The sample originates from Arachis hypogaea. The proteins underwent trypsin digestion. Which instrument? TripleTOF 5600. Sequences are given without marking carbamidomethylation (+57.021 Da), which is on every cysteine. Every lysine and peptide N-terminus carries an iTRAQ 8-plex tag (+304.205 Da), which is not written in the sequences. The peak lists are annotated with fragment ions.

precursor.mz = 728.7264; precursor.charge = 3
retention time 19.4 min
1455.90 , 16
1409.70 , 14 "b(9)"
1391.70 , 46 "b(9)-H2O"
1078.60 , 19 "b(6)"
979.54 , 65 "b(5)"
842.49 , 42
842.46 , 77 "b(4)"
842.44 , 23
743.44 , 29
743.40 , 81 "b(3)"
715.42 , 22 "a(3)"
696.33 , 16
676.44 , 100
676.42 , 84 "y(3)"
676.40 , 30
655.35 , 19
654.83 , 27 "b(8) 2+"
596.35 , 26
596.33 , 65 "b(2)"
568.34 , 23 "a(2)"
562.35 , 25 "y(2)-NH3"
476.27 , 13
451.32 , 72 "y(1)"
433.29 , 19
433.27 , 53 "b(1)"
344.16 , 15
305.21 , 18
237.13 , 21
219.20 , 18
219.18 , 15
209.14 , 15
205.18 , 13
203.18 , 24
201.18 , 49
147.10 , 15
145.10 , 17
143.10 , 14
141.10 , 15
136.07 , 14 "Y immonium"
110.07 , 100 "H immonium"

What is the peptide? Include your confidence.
{"QYFVHVDDTVPQK": "99%"}

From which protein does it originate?
ATP-dependent 6-phosphofructokinase (PFK, A0A445BU22), residues 50 to 62.

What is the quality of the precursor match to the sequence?
The calculated m/z is 728.7352, so the error is -12.0 ppm.